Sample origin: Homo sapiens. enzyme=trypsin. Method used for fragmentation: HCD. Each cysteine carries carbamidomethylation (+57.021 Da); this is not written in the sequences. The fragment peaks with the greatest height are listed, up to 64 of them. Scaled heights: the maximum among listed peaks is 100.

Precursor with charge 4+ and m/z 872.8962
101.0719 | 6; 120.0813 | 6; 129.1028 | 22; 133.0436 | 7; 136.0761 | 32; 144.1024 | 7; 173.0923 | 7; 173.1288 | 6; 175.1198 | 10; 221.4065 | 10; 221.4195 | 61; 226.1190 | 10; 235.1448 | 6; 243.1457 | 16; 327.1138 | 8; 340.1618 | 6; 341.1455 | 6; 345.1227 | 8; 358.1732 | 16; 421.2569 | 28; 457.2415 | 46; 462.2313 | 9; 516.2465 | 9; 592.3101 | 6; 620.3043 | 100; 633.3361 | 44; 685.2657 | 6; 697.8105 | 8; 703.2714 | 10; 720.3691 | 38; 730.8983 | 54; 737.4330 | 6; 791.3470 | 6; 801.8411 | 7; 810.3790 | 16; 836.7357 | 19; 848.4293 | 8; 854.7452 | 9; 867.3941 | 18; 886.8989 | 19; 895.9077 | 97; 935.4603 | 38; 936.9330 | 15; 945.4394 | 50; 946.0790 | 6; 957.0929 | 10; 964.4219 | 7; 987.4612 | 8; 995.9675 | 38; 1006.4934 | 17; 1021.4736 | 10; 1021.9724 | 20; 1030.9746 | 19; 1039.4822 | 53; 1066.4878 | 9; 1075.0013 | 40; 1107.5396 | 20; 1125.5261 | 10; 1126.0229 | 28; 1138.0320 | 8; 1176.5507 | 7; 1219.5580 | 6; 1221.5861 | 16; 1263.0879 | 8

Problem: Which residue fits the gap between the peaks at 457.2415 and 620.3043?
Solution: The match is tyrosine (Y): gap 163.0628, residue mass 163.0633.

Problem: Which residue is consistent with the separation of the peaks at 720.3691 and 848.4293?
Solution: The spacing of 128.0602 matches glutamine (Q), whose residue mass is 128.0586.

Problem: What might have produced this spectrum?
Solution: NKDVYPSCSSTTASTVGNSSSHNTASQSPDFVR - almost certain, 99%

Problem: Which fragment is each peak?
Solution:
175.1198,y1
421.2569,y3
633.3361,y5
720.3691,y6
848.4293,y7
935.4603,y8
1006.4934,y9
1107.5396,y10
1221.5861,y11
810.3790,y15(2+)
867.3941,y16(2+)
895.9077,y17(2+)
945.4394,y18(2+)
995.9675,y19(2+)
1039.4822,y20(2+)
1075.0013,y21(2+)
1125.5261,y22(2+)
1219.5580,y24(2+)
1263.0879,y25(2+)
957.0929,y28(3+)
243.1457,b2
358.1732,b3
457.2415,b4
620.3043,b5
964.4219,b8
886.8989,y17-18(2+)
936.9330,y18-17(2+)
987.4612,y19-17(2+)
1030.9746,y20-17(2+)
1066.4878,y21-17(2+)
226.1190,b2-17
340.1618,b3-18
341.1455,b3-17
791.3470,b15-18(2+)
592.3101,a5
173.0923,internal TA
327.1138,internal PSC-18
345.1227,internal PSC
101.0719,imm(Q)
120.0813,imm(F)
133.0436,imm(C(cam))
136.0761,imm(Y)